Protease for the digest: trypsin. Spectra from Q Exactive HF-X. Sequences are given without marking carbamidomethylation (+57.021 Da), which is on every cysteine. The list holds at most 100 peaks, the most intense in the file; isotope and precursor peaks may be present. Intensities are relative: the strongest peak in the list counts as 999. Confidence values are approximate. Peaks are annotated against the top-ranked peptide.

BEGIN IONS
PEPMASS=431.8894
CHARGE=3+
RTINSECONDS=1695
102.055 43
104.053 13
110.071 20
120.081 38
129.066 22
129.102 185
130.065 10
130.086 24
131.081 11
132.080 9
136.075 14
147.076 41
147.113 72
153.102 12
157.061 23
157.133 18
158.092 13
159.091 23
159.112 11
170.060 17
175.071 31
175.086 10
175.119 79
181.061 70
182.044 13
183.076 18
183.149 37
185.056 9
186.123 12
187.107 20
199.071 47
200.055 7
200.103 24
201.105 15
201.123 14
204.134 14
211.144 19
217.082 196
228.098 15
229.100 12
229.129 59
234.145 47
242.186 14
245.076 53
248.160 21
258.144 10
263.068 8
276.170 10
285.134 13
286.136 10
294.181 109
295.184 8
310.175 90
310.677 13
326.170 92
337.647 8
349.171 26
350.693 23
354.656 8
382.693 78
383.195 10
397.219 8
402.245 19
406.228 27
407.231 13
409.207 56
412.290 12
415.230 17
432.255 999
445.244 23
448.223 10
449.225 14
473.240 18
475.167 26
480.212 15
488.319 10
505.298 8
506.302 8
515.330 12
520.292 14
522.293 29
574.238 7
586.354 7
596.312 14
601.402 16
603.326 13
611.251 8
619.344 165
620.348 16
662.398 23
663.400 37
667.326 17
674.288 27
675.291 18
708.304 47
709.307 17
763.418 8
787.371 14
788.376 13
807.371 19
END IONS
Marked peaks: imm. M at 104.05, y1-H2O at 129.10, y1-NH3 at 130.09, a2 at 147.08, y1 at 147.11, b2-H2O at 157.06, b2 at 175.07, b3-H2O at 228.10, y2 at 234.15, y3 at 349.17, y6^2 at 354.66, y4 at 480.21, b6 at 586.35, y5 at 611.25, y6 at 708.30, y6 isotope at 709.31, y7 at 807.37
Sequences that fit:
  SSAIKVPMMN[+0.9840]SK (very high)
Modified residues: deamidation on N10; Calculated mass: 1292.6468 Da; Precursor mass error: -0.4 ppm; Intensity explained: 16%; Backbone bonds with an ion: 8 of 11; Measured neutral mass: 1292.646 Da; Order not fixed by the main ion series: A3-K5